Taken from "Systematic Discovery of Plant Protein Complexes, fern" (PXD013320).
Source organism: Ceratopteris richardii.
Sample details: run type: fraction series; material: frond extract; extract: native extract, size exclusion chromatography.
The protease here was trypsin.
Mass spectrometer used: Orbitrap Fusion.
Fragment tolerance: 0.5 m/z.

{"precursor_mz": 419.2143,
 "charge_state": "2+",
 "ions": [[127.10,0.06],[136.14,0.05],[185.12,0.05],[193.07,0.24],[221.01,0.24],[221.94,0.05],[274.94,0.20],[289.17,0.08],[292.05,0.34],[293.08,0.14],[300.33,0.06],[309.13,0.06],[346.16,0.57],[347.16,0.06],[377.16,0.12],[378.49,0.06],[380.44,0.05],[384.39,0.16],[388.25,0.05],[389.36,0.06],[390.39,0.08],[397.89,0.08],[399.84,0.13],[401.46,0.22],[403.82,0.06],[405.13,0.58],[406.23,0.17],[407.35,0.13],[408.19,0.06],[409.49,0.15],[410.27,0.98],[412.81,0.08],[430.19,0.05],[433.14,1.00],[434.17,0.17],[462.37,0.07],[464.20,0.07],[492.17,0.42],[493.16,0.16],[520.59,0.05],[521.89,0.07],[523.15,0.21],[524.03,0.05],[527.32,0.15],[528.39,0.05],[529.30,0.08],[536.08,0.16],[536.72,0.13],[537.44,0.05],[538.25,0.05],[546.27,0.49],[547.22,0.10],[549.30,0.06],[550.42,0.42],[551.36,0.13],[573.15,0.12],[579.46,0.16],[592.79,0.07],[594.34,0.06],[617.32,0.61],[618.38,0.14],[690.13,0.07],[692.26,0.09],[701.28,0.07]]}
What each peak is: 433.14 -> y5+, 410.27 -> precursor-H2O++, 617.32 -> y7+, 405.13 -> b4+, 346.16 -> y4+, 546.27 -> y6+, 492.17 -> b5+, 292.05 -> b3+, 221.01 -> b2+, 193.07 -> a2+, 434.17 -> y5+ isotope, 406.23 -> b4+ isotope, 493.16 -> b5+ isotope, 618.38 -> y7+ isotope, 377.16 -> a4+, 547.22 -> y6+ isotope, 289.17 -> y3+, 464.20 -> a5+, 309.13 -> y7++, 549.30 -> b6+, 136.14 -> imm(Y)
Call: GYALSGGGR
Match probability: 99%
PTMs: none | Theoretical neutral mass: 836.4141 Da | Protein's organism: Ceratopteris richardii | Precursor neutral mass: 836.414 Da